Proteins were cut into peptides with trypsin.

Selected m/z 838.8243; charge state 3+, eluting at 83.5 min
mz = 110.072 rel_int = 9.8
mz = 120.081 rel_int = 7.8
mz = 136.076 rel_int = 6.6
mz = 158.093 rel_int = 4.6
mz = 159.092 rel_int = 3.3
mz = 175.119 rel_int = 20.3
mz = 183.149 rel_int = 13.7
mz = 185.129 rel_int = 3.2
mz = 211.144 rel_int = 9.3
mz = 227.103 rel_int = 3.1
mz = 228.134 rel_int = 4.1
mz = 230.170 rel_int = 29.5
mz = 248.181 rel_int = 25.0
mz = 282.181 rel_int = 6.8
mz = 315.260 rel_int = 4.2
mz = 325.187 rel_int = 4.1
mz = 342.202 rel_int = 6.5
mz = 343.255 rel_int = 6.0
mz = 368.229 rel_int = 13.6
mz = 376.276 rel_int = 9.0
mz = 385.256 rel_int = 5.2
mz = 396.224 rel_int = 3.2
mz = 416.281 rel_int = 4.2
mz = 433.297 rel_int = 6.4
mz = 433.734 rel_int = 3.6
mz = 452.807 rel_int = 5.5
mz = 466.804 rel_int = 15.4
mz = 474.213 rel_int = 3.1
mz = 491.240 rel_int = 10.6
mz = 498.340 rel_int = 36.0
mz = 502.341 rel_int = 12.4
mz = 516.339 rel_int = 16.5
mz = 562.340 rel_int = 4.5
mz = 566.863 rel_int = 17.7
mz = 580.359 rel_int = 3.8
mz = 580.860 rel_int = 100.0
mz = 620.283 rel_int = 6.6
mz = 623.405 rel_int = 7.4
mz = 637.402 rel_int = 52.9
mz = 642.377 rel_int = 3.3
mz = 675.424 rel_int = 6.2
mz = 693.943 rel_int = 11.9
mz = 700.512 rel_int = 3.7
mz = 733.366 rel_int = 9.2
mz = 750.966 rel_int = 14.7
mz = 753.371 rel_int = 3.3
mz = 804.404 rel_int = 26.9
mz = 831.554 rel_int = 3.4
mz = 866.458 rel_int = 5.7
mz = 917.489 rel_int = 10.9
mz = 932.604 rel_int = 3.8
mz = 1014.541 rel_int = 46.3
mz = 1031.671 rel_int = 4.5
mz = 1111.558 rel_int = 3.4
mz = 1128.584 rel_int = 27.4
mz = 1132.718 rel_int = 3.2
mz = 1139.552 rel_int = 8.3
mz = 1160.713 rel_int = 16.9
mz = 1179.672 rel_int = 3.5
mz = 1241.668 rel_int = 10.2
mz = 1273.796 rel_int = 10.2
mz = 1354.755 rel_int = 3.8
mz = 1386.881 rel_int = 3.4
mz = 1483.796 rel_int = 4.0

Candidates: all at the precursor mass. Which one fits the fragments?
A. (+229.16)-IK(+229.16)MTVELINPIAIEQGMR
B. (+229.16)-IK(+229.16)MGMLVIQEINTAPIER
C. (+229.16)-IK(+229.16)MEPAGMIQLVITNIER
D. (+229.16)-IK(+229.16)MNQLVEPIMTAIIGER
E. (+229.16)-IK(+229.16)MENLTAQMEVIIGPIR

Candidate A, (+229.16)-IK(+229.16)MTVELINPIAIEQGMR. The counts of b and y ions that match are 26 for A, 7 for B, 5 for C, 5 for D and 6 for E.

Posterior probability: 0.99
Assigned peaks:
m/z 175.119: y1+
m/z 491.240: y4+
m/z 620.283: y5+
m/z 733.366: y6+
m/z 804.404: y7+
m/z 917.489: y8+
m/z 1014.541: y9+
m/z 1128.584: y10+
m/z 1241.668: y11+
m/z 1354.755: y12+
m/z 1483.796: y13+
m/z 343.255: b1+
m/z 700.512: b2+
m/z 831.554: b3+
m/z 416.281: b3++
m/z 932.604: b4+
m/z 466.804: b4++
m/z 1031.671: b5+
m/z 516.339: b5++
m/z 1160.713: b6+
m/z 580.860: b6++
m/z 1273.796: b7+
m/z 637.402: b7++
m/z 1386.881: b8+
m/z 693.943: b8++
m/z 750.966: b9++
m/z 158.093: y1-NH3+
m/z 474.213: y4-NH3+
m/z 1111.558: y10-NH3+
m/z 315.260: a1+
m/z 1132.718: a6+
m/z 183.149: internal PI-CO
m/z 185.129: internal IA
m/z 211.144: internal PI
m/z 228.134: internal IN
m/z 282.181: internal PIA
m/z 325.187: internal INP
m/z 342.202: internal VEL
m/z 396.224: internal NPIA
m/z 230.170: tag ion